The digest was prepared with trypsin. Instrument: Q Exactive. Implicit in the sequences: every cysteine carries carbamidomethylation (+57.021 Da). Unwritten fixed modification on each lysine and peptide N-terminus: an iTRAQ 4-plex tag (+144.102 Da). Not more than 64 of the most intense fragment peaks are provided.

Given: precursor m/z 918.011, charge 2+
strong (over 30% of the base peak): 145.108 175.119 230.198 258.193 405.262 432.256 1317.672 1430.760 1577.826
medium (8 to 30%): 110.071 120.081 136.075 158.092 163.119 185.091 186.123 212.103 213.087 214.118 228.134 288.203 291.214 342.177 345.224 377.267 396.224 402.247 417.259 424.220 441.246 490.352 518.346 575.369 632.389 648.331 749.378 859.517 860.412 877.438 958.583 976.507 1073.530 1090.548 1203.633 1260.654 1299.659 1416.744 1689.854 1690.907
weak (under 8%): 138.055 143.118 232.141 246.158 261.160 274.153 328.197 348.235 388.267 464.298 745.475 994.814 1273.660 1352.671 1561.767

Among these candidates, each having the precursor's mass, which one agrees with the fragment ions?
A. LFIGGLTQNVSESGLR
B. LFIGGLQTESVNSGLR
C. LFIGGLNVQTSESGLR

C.

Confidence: 0.99
Explained peaks: imm(F) (120.081), cleaved tag (145.108), y1-NH3 (158.092), y1 (175.119), int. NV-CO (186.123), int. NV (214.118), int. LN (228.134), a1 (230.198), b1 (258.193), int. FI (261.160), y2 (288.203), y3-NH3 (328.197), int. NVQ (342.177), y3 (345.224), a2 (377.267), b2 (405.262), y4 (432.256), a3 (490.352), b3 (518.346), b4 (575.369), b5 (632.389), y6 (648.331), b6 (745.475), y7 (749.378), b7 (859.517), y8-NH3 (860.412), y8 (877.438), b8 (958.583), y9 (976.507), y10-NH3 (1073.530), y10 (1090.548), y11 (1203.633), y12 (1260.654), y13-H2O (1299.659), y13 (1317.672), y14 (1430.760), y15 (1577.826)